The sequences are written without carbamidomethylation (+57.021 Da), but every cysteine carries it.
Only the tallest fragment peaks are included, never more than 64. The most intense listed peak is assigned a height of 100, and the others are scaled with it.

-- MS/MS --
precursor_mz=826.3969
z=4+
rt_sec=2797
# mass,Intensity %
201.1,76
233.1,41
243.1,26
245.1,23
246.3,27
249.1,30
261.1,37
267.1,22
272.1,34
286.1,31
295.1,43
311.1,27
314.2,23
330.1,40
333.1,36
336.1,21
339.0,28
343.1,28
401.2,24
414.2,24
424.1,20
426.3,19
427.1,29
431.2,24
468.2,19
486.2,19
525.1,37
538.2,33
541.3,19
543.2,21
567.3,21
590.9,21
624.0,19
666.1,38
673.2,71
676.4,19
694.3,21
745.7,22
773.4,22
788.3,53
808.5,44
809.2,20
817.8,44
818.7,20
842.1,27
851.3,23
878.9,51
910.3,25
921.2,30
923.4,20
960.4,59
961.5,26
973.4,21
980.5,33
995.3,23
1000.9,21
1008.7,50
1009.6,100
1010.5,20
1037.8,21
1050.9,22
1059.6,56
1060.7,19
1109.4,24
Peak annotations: {"431.2": "y(3)", "676.4": "y(11) 2+", "878.9": "y(14) 2+", "960.4": "y(15) 2+", "1008.7": "y(16) 2+", "673.2": "y(16) 3+", "1059.6": "y(17) 2+", "1109.4": "y(18) 2+", "201.1": "b(2)", "330.1": "b(3)", "401.2": "b(4)", "973.4": "b(10)", "414.2": "y(3)-NH3", "541.3": "y(4)-H2O", "910.3": "y(7) or y(23)-H2O 3+"}
Possible sequences:
#1 AEEAGVDAVMLVTPYYNKPSQEGMYQHFK | very strong, 99%
Monoisotopic mass: 3301.5424 Da
Mass error: +4.9 ppm
Intensity explained: 29%

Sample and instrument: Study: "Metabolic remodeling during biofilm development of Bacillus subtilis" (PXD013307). Sample origin: Bacillus subtilis subsp. subtilis NCIB 3610 = ATCC 6051 = DSM 10. Recorded for this sample: strain: NCIB 3610; material: pellicle biofilm cells; time: 32 h. Enzyme used for proteolysis: trypsin. These are HCD spectra. Fragment m/z values are accurate only to about 0.5.